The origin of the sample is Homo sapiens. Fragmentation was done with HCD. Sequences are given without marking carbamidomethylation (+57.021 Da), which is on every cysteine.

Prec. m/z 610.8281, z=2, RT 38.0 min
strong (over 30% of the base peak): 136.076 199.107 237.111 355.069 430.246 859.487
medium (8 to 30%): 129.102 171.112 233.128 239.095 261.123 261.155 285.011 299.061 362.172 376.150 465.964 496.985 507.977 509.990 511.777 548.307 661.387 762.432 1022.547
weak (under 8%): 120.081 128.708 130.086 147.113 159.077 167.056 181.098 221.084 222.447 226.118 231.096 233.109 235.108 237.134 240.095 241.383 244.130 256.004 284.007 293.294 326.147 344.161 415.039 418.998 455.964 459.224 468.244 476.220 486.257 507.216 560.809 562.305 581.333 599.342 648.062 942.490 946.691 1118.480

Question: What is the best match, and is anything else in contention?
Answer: TPYPTISSINK
Posterior probability: 0.99

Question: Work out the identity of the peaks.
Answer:
mz,ion
129.102,y1-H2O
130.086,y1-NH3
136.076,imm Y
147.113,y1
171.112,a2
181.098,b2-H2O
199.107,b2
233.128,internal-PY-CO
244.130,y2-NH3
261.123,internal-PY
261.155,y2
344.161,b3-H2O
362.172,b3
430.246,y8(2+)
459.224,b4
486.257,internal-PTISS
511.777,y9(2+)
548.307,y5
599.342,internal-PTISSI
661.387,y6
762.432,y7
859.487,y8
942.490,b9-H2O
1022.547,y9

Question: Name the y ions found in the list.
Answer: y1, y2, y5, y6, y7, y8 and y9.

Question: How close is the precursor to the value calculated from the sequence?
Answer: Theoretical m/z 610.8297; mass error -2.6 ppm.

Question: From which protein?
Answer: Maleylacetoacetate isomerase (GSTZ1, O43708), residues 181 to 191.

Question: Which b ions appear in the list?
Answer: b2, b3 and b4.